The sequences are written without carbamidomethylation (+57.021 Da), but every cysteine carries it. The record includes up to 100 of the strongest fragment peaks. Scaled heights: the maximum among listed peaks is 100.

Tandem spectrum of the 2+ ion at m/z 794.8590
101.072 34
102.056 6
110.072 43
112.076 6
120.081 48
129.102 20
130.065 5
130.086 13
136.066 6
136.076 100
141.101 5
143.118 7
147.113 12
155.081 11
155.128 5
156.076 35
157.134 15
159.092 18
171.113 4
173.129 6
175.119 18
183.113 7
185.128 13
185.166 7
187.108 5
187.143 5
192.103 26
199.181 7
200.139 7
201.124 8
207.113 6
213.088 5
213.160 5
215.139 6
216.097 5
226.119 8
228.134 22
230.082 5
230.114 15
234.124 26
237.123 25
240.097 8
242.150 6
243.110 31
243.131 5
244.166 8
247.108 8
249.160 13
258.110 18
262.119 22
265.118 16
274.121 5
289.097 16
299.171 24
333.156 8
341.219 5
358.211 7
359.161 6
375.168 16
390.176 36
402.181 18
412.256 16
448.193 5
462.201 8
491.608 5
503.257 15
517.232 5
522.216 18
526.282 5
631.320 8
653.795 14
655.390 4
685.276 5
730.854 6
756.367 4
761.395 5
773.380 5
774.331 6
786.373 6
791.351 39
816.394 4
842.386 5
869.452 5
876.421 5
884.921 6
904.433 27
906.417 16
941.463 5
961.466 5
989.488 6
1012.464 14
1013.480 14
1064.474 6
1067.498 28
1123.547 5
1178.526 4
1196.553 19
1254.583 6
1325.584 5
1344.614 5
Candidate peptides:
1. YTQEYICQIFSH (0.99)
Molecular formula: C72H101N17O22S
Calculated mass: 1587.7028 Da
Matched intensity: 53%
Cleavages seen: 10 of 11
Protein's organism: Homo sapiens
Residues whose order the peaks leave open: Y1-T2
Explained peaks: imm Q 101.072; imm E 102.056; imm H 110.072; imm F 120.081; imm Y 136.076; y1 156.076; int(TQ) 230.114; a2 237.123; int(QE-H2O) 240.097; int(QI) 242.150; y2 243.110; b2-H2O 247.108; int(QE) 258.110; b2 265.118; int(IC) 274.121; int(CQ) 289.097; b3-H2O 375.168; y3 390.176; int(ICQ) 402.181; y4 503.257; b4 522.216; y5 631.320; y10-H2O++ 653.795; b5 685.276; y6-NH3 774.331; y6 791.351; y7 904.433; y8 1067.498; y9-H2O 1178.526; y9 1196.553

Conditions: This sample is of Homo sapiens origin. Experimental condition: material: prostate tissue (FFPE radical prostatectomy); extract: whole cell protein extract, SAX fractionated; method: Super-SILAC spike-in reference, Q Exactive. Fragmentation technique: HCD.